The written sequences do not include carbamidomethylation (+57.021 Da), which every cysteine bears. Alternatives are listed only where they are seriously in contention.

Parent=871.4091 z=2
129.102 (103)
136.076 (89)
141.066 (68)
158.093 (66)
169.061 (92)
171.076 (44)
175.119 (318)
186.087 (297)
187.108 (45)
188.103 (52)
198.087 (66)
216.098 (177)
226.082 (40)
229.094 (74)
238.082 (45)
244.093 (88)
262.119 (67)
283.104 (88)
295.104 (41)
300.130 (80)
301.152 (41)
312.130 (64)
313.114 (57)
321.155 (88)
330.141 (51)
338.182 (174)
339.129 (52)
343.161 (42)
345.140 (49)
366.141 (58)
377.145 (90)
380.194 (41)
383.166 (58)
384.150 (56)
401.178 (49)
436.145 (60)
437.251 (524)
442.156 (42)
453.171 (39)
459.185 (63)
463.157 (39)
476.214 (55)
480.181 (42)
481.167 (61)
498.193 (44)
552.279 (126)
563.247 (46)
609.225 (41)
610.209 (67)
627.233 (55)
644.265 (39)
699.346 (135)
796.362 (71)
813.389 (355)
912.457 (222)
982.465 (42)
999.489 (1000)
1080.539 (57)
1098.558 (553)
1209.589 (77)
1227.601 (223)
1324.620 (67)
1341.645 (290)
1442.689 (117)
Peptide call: ANNTNEVSVNFDVYR
How sure: 0.99
Next best: none
Chemical formula: C74H112N22O27
Monoisotopic mass: 1740.8067 Da
Precursor error: -1.8 ppm
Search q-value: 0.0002
Source protein: BNR domain protein (TDE_2709, Q73J67)
Residues: 1106-1120
Protein's organism: Treponema denticola
Identified fragments: y_1 +R (175.119), y_2 +Y (338.182), y_3 +V (437.251), y_4 +D (552.279), y_5 +F (699.346), y_6 +N (813.389), y_7 +V (912.457), y_8 +S (999.489), y_9 +V (1098.558), y_10 +E (1227.601), y_11 +N (1341.645), y_12 +T (1442.689), b_2 +AN (186.087), b_3 +N (300.130), b_4 +T (401.178), b_6 +NE (644.265), y_2-NH3 (321.155), y_6-NH3 (796.362), y_8-NH3 (982.465), y_9-H2O (1080.539), y_10-H2O (1209.589), y_11-NH3 (1324.620), b_2-NH3 (169.061), b_3-NH3 (283.104), b_4-H2O (383.166), b_4-NH3 (384.150), b_5-NH3 (498.193), b_6-NH3 (627.233), a_2 (158.093), internal VS (187.108), internal NT-CO (188.103), internal NT-H2O (198.087), internal NT (216.098), internal NE-H2O (226.082), internal NN (229.094), internal NE (244.093), internal NF (262.119), internal SVN (301.152), internal NNT-H2O (312.130), internal NNT (330.141), internal NEV (343.161), internal TNE (345.140), internal NFD (377.145), internal NTNE (459.185), internal VNFD (476.214), Imm-Y (136.076)

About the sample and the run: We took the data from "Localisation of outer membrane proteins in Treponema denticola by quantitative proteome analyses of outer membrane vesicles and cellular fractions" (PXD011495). Source species: Treponema denticola ATCC 35405. Recorded for this sample: strain: ATCC 35405. enzyme=trypsin. The instrument in this experiment was Q Exactive.